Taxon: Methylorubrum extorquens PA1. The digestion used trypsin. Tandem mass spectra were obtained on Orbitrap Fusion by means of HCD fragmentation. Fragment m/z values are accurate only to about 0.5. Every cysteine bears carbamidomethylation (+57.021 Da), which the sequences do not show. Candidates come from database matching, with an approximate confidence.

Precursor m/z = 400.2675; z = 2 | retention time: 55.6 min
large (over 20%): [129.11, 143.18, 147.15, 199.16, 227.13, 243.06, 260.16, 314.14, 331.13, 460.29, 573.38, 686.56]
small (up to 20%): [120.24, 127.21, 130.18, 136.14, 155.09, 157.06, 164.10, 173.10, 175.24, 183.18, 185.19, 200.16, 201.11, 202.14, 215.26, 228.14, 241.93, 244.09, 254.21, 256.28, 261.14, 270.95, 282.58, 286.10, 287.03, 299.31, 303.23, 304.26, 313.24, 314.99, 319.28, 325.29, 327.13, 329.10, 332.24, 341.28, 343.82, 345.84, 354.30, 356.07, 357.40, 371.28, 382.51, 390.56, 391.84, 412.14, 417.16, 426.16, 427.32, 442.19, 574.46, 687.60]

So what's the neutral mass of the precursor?
By the relation M = (m/z − 1.00728) × 2, M is 798.520 Da.

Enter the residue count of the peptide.
Residue count: 7.

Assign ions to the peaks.
* 147.15 = y1 +K
* 260.16 = y2 +L
* 331.13 = y3 +A
* 460.29 = y4 +E
* 573.38 = y5 +I
* 686.56 = y6 +L
* 227.13 = b2 +LL
* 129.11 = y1-H2O
* 313.24 = y3-H2O
* 199.16 = a2
* 574.46 = y5 isotope
* 687.60 = y6 isotope

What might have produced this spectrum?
{"LLIEALK": 0.99}